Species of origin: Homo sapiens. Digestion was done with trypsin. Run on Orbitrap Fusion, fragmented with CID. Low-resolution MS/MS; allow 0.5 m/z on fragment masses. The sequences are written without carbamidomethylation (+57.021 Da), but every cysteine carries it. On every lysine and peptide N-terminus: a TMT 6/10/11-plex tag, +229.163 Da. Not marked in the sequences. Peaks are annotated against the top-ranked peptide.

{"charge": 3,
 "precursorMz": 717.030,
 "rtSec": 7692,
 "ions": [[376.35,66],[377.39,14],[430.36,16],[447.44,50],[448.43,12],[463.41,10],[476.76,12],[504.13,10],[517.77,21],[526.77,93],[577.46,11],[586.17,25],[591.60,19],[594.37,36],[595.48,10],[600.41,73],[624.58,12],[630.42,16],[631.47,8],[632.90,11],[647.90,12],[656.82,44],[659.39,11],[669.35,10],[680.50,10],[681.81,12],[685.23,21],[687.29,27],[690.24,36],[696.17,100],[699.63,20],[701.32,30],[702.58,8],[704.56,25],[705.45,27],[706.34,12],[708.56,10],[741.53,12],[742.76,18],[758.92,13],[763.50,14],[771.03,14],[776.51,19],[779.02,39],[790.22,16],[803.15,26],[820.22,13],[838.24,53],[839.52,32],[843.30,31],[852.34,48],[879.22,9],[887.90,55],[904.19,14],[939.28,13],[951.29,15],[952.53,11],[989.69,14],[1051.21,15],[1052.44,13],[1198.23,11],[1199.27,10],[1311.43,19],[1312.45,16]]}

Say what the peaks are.
376.35: y1 +K
447.44: y2 +A
594.37: y3 +M(ox)
838.24: y5 +DE
680.50: y9++
430.36: b2 +SL
630.42: b4 +SL
656.82: b9++
852.34: b12++ +DEM(ox)
887.90: b13++ +A
577.46: y3-NH3
377.39: y1 M+1
448.43: y2 M+1
595.48: y3 M+1
631.47: b4 M+1

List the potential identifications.
SLSLCNM(ox)FLDEM(ox)AK
Conf.: 0.99

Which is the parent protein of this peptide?
Nck-associated protein 1 (NCKAP1, Q9Y2A7), residues 595 to 608.